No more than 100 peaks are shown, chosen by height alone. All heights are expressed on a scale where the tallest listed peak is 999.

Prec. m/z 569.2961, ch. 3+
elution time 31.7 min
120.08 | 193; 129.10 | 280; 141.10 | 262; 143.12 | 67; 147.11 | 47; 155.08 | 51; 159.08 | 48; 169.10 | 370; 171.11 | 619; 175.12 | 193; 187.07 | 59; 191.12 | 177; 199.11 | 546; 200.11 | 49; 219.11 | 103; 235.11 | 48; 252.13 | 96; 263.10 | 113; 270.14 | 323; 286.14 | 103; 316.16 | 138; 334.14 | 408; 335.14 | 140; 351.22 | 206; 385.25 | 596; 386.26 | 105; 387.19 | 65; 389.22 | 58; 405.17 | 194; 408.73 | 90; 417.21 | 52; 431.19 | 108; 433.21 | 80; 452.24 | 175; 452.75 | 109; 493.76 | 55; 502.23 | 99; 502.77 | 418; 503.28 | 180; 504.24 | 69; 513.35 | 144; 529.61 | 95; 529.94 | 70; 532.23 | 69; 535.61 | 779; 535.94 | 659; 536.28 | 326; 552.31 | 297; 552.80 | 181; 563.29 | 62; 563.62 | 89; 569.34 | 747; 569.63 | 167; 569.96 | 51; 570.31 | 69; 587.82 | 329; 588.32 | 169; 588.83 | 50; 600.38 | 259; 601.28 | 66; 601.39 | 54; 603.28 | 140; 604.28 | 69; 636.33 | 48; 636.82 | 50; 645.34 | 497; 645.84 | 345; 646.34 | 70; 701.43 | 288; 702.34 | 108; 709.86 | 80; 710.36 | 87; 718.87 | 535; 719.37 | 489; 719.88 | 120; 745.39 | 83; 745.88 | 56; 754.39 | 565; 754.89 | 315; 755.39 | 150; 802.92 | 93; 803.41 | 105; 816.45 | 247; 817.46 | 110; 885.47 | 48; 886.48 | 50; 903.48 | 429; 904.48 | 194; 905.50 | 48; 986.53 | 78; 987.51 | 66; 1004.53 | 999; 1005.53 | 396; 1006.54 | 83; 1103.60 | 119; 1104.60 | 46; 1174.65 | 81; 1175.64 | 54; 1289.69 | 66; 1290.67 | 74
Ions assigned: {"175.12": "y1", "385.25": "y3", "513.35": "y4", "600.38": "y5", "701.43": "y6", "351.22": "y6++", "816.45": "y7", "408.73": "y7++", "903.48": "y8", "452.24": "y8++", "1004.53": "y9", "502.77": "y9++", "1103.60": "y10", "552.31": "y10++", "1174.65": "y11", "587.82": "y11++", "645.34": "y12++", "718.87": "y13++", "754.39": "y14++", "802.92": "y15++", "535.61": "y15+++", "199.11": "b2", "270.14": "b3", "417.21": "b4", "532.23": "b5", "603.28": "b6", "702.34": "b7", "885.47": "y8-H2O", "987.51": "y9-NH3", "493.76": "y9-H2O++", "636.33": "y12-H2O++", "636.82": "y12-NH3++", "709.86": "y13-H2O++", "745.39": "y14-H2O++", "252.13": "b3-H2O", "171.11": "a2", "389.22": "a4", "504.24": "a5", "563.29": "precursor-H2O+++", "563.62": "precursor-NH3+++", "141.10": "int. PA-CO", "159.08": "int. DA-CO", "169.10": "int. PA", "187.07": "int. DA", "191.12": "int. AF-CO", "219.11": "int. AF", "235.11": "int. FD-CO", "263.10": "int. FD", "286.14": "int. DAV", "316.16": "int. PAF", "334.14": "int. AFD", "431.19": "int. PAFD", "433.21": "int. FDAV", "502.23": "int. PAFDA", "120.08": "F immonium", "200.11": "b2 M+1", "335.14": "int. AFD M+1", "386.26": "y3 M+1", "452.75": "y8++ M+1", "503.28": "y9++ M+1", "535.94": "y15+++ M+1", "536.28": "y15+++ M+2", "552.80": "y10++ M+1", "588.32": "y11++ M+1", "588.83": "y11++ M+2", "604.28": "b6 M+1", "645.84": "y12++ M+1", "646.34": "y12++ M+2", "710.36": "y13-H2O++ M+1", "719.37": "y13++ M+1", "719.88": "y13++ M+2", "754.89": "y14++ M+1", "755.39": "y14++ M+2", "803.41": "y15++ M+1", "817.46": "y7 M+1", "886.48": "y8-H2O M+1", "904.48": "y8 M+1", "1005.53": "y9 M+1", "1006.54": "y9 M+2", "1104.60": "y10 M+1"}
Peptide candidates:
* TPAFDAVTSDTSKPLR: confident, 99%
Elemental formula: C74H120N20O26
Calculated mass: 1704.8683 Da
Share of listed intensity explained: 88%
Bonds covered: 14 of 15
Protein: Phosphoinositide 3-kinase adapter subunit (aap-1, G5EDP9)
Position in protein: 440-455
Protein's organism: Caenorhabditis elegans
Residues whose order the peaks leave open: P14-L15

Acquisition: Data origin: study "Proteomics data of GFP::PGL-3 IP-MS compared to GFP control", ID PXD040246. Organism: Caenorhabditis elegans. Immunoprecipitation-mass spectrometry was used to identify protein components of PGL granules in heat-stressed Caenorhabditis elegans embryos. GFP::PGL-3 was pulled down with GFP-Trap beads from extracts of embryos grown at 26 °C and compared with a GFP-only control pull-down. The sample: material: embryos; treatment: heat stress (26 °C); extract: GFP-Trap immunoprecipitation. Digestion was done with trypsin. For these measurements the instrument was Orbitrap Exploris 480 and fragmentation was done by HCD.